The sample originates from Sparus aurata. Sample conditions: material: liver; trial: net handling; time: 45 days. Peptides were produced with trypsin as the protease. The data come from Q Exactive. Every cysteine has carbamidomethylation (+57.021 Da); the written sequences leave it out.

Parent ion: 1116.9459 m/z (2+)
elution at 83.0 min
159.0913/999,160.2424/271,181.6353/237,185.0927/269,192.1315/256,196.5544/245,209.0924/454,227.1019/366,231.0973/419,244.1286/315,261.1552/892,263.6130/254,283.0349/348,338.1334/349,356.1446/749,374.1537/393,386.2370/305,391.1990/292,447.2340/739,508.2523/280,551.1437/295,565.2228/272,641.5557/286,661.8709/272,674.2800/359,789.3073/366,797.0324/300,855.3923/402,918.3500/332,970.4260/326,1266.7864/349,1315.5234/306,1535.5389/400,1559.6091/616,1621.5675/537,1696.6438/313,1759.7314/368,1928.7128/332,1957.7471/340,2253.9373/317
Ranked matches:
  (ac)-TTEYHDETEDDSSSFWNK (99%)
Mass error: +0.2 ppm
Matched intensity: 54%
Bond coverage: 9 of 17
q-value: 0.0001
Measured neutral mass: 2231.877 Da
Identified fragments: immonium W (159.09) | y2 (261.16) | b3-H2O (356.14) | y3 (447.23) | y13 (1559.61) | b14-H2O (1621.57) | internal-TE (231.10) | y7 (855.39) | b3 (374.15) | b2-H2O (227.10) | b6 (789.31) | b5 (674.28) | b7 (918.35) | y8 (970.43) | y2-NH3 (244.13) | y14 (1696.64) | y11 (1315.52)